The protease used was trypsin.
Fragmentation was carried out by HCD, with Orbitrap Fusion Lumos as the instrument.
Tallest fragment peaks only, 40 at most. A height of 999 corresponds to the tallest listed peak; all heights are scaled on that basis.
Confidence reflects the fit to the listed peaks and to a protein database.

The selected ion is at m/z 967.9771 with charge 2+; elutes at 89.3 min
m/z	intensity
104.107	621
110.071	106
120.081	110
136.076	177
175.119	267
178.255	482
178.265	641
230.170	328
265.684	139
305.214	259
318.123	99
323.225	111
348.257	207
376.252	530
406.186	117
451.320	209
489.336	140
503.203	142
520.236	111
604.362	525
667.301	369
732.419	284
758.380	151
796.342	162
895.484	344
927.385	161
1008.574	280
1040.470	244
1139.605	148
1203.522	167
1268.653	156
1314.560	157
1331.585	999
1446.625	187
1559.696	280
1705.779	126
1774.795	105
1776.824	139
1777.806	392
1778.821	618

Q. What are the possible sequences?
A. {"[TMTpro]-ALDQYLMEFNAC[Carbamidomethyl]R": 0.99}

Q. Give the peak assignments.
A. 120.081 immonium F; 136.076 immonium Y; 175.119 y1+; 305.214 intact tag; 318.123 y2-NH3+; 348.257 a1+; 376.252 b1+; 406.186 y3+; 489.336 b2+; 503.203 y4-NH3+; 520.236 y4+; 604.362 b3+; 667.301 y5+; 732.419 b4+; 796.342 y6+; 895.484 b5+; 927.385 y7+; 1008.574 b6+; 1040.470 y8+; 1139.605 b7+; 1203.522 y9+; 1268.653 b8+; 1314.560 y10-NH3+; 1331.585 y10+; 1446.625 y11+; 1559.696 y12+

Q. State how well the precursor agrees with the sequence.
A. The theoretical value, m/z 967.9748, yields a relative error of +2.4 ppm.